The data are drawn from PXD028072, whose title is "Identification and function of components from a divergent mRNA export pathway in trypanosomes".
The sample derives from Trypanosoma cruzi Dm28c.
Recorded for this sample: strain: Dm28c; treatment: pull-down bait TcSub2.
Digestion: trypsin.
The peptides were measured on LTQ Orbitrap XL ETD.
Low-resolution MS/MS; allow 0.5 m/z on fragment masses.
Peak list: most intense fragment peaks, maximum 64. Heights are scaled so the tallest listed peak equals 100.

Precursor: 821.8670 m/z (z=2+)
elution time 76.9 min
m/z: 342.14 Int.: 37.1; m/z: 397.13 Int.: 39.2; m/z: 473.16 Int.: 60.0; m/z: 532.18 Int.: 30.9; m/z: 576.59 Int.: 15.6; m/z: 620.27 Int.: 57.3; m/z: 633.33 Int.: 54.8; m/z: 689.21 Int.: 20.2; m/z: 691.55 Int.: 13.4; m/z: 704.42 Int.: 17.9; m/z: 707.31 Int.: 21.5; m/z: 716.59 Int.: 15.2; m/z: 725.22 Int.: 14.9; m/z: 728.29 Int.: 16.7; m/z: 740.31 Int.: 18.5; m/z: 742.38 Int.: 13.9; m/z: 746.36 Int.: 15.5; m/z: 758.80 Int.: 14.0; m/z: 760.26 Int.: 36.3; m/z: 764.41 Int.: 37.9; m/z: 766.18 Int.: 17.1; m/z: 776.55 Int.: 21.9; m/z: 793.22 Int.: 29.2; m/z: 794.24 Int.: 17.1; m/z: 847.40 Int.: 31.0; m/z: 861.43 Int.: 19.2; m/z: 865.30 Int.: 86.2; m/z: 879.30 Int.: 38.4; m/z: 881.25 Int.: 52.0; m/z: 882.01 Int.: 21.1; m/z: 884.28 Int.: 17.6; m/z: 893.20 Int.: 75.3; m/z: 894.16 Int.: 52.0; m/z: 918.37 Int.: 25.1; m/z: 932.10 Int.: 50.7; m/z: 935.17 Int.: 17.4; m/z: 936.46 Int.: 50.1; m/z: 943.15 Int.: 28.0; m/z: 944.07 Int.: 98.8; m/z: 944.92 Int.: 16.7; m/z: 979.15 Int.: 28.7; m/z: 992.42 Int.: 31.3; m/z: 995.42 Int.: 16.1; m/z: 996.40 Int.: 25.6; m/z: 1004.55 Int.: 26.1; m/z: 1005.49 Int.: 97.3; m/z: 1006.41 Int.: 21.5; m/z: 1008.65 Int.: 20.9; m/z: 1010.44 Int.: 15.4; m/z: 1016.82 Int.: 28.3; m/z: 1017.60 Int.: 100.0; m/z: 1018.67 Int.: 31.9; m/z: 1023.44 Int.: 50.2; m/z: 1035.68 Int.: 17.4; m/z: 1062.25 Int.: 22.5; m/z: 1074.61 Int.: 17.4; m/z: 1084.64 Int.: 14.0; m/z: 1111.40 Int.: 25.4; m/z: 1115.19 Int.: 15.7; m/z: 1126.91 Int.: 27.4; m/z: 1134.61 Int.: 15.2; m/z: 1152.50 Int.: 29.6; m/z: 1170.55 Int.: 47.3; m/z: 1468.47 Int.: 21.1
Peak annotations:
- y4+, 532.18
- y5+, 633.33
- y6+, 764.41
- y7+, 865.30
- y8+, 936.46
- y9+, 1023.44
- y10+, 1170.55
- b3+, 342.14
- b4+, 473.16
- b5+, 620.27
- b6+, 707.31
- b8+, 879.30
- b9+, 1010.44
- b10+, 1111.40
- b13+, 1468.47
- y6-H2O+, 746.36
- y10-H2O+, 1152.50
- b6-H2O+, 689.21
- b8-H2O+, 861.43
- b9-H2O+, 992.42
Peptide: (pyro)-QVMMFSATMTDELR 0.99
Modified residues: cyclisation to pyroglutamate on the N-terminus; Elemental formula: C69H111N17O23S3; Monoisotopic mass: 1641.7201 Da; Mass error: -0.4 ppm; Intensity explained: 36%; Organism: Trypanosoma cruzi